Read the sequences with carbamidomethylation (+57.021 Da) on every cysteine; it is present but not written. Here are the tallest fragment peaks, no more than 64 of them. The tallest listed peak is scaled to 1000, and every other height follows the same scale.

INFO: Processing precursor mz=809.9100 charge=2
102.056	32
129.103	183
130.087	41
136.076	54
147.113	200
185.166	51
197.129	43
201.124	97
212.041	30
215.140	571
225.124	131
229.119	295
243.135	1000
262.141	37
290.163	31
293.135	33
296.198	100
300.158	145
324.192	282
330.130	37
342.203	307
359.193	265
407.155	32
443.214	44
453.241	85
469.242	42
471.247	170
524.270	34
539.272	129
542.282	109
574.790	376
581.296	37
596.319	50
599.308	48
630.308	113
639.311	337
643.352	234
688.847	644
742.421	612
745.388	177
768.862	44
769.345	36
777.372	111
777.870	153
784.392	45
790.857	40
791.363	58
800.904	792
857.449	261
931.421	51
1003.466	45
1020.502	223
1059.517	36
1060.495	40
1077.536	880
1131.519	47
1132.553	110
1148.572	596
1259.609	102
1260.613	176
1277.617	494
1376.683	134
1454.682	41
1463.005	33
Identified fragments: 147.113 -> y_1; 262.141 -> y_2; 359.193 -> y_3; 643.352 -> y_5; 742.421 -> y_6; 857.449 -> y_7; 1077.536 -> y_9; 539.272 -> y_9++; 1148.572 -> y_10; 574.790 -> y_10++; 1277.617 -> y_11; 639.311 -> y_11++; 1376.683 -> y_12; 688.847 -> y_12++; 745.388 -> y_13++; 243.135 -> b_2; 342.203 -> b_3; 471.247 -> b_4; 542.282 -> b_5; 599.308 -> b_6; 1260.613 -> b_11; 129.103 -> y_1-H2O; 130.087 -> y_1-NH3; 469.242 -> y_4-H2O; 1059.517 -> y_9-H2O; 1259.609 -> y_11-H2O; 630.308 -> y_11-H2O++; 225.124 -> b_2-H2O; 324.192 -> b_3-H2O; 524.270 -> b_5-H2O; 581.296 -> b_6-H2O; 1454.682 -> b_13-H2O; 102.056 -> a_1; 215.140 -> a_2; 800.904 -> p-H2O++; 201.124 -> int VE-CO; 229.119 -> int VE; 300.158 -> int VEA; 407.155 -> int AGYD; 136.076 -> Y immonium
Putative IDs:
  ELVEAGYDVRQPDK, 99%
Matched intensity: 87% | Observed mass: 1617.805 Da | Stretches of unproven order: R10-Q11

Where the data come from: Species: Homo sapiens. Sample conditions: material: colorectal tissue, microdissected cells (FFPE); clinical group: adenoma. Protease for the digest: trypsin. These are HCD spectra.